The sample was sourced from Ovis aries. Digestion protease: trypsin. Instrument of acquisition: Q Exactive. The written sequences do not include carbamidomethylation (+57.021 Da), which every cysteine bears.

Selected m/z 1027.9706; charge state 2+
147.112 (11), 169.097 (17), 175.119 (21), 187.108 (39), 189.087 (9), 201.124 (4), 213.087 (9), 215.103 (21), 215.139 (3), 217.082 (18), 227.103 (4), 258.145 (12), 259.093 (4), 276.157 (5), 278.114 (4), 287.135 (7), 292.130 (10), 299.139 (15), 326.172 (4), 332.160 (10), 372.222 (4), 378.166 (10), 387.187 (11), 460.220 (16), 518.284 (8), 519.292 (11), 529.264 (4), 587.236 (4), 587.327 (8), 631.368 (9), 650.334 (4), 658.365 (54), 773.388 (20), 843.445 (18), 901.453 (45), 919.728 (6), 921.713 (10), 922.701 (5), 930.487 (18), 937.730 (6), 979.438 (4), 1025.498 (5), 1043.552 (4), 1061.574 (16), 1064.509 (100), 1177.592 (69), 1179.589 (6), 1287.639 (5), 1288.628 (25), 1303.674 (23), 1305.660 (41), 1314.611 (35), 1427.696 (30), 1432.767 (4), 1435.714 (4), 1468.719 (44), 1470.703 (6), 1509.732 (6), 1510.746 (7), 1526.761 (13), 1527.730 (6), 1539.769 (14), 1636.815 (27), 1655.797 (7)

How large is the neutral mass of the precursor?
From (m/z − 1.00728) × 2 we get 2053.927 Da.

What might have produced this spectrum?
SESDPAYQLYQDAANNLR
Est. probability: 99%
Alternatives: nothing close

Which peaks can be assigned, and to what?
PA internal: 169.097
y_1: 175.119
a_2: 189.087
DP internal: 213.087
b_2: 217.082
YQ internal: 292.130
PAY internal: 332.160
PAYQ internal: 460.220
b_6: 587.236
y_5: 587.327
y_6: 658.365
y_7: 773.388
y_8: 901.453
y_9: 1064.509
y_10: 1177.592
y_11-H2O: 1287.639
y_11-NH3: 1288.628
y_11: 1305.660
y_12: 1468.719
y_13: 1539.769
y_14: 1636.815
Probably co-isolated: DVYYNNMEEVCGGDKPYLSPDILEEK [z=3] - y_1 147.112, b_2 215.103, y_2 276.157, b_3 378.166, y_4 518.284, y_5 631.368, y_7 843.445, y_11 1303.674